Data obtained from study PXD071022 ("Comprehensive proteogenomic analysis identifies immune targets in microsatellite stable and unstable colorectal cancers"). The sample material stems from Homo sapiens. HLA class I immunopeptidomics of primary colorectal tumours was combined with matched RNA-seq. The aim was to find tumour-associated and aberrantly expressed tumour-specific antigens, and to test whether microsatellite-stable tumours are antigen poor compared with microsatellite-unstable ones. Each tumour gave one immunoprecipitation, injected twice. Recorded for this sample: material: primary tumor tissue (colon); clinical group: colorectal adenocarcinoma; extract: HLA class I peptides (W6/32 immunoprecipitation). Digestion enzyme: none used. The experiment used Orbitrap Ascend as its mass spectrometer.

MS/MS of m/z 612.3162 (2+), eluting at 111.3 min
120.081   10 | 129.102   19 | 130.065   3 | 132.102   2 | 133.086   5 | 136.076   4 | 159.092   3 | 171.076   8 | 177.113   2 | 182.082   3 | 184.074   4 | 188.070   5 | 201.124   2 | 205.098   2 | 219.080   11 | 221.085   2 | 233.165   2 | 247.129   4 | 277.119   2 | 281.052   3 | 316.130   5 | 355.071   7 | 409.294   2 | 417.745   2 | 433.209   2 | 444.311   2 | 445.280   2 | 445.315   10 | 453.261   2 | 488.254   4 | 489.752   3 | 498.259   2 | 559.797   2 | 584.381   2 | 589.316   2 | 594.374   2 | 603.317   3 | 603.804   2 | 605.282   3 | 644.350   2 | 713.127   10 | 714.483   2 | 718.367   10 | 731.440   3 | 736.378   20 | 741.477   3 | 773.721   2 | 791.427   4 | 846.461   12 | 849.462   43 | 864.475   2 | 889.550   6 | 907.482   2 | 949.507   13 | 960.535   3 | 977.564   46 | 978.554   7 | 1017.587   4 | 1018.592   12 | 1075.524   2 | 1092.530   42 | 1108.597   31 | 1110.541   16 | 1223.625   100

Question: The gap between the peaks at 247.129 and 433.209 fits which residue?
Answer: A difference of 186.080 is observed; it matches tryptophan (W), residue mass 186.079.

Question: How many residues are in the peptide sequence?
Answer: Residue count: 9.

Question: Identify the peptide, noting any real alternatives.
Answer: DMKIRFWDL
How sure: 0.99

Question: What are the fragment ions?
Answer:
132.102: y1
247.129: y2
433.209: y3
736.378: y5
849.462: y6
977.564: y7
1108.597: y8
488.254: b4
644.350: b5
791.427: b6
1092.530: b8
718.367: y5-H2O
960.535: y7-NH3
219.080: a2
603.804: p-NH3++
1223.625: p
605.282: int RFWD
120.081: Imm-F
159.092: Imm-W

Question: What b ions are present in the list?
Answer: b4, b5, b6 and b8.